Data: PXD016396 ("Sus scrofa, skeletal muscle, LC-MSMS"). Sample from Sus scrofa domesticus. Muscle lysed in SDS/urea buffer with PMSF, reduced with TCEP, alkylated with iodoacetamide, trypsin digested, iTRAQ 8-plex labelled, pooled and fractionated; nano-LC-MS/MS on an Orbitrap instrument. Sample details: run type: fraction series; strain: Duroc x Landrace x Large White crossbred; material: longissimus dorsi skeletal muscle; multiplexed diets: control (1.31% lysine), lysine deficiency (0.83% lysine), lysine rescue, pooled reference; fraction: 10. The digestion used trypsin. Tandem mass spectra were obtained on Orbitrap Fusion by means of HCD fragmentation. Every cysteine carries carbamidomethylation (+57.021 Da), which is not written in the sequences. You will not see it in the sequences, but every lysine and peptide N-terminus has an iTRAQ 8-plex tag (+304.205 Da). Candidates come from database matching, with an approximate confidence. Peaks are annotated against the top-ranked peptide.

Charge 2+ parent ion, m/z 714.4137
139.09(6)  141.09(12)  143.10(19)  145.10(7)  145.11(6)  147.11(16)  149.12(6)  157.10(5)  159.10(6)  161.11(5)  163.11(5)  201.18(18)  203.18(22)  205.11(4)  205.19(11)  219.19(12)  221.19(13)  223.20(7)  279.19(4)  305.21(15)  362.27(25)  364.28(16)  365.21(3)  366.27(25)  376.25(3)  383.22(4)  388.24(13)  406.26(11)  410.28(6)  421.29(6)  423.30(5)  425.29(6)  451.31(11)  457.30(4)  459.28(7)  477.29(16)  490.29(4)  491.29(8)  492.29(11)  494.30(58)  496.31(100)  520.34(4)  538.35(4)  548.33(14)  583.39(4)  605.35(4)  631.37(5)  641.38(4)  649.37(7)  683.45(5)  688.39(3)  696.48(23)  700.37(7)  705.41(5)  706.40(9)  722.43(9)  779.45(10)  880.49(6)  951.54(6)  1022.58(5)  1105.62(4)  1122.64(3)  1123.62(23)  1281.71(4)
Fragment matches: y1+ = 451.31, y2+ = 538.35, y4+ = 722.43, y5+ = 779.45, y6+ = 880.49, y7+ = 951.54, y8+ = 1022.58, b1+ = 406.26, b2+ = 477.29, b3+ = 548.33, b4+ = 649.37, b5+ = 706.40, b2-H2O+ = 459.28, b4-H2O+ = 631.37, b5-H2O+ = 688.39, a3+ = 520.34, prec-H2O++ = 705.41, cleaved tag = 305.21
Proposed sequence: TAATGPSSK (confident, 99%)
Modifications: only the fixed ones; Formula: C47[13C]14H106N16[15N]2O20; Explained intensity: 21%; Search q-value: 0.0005; Observed mass: 1426.813 Da; Order taken from the database: P6-S7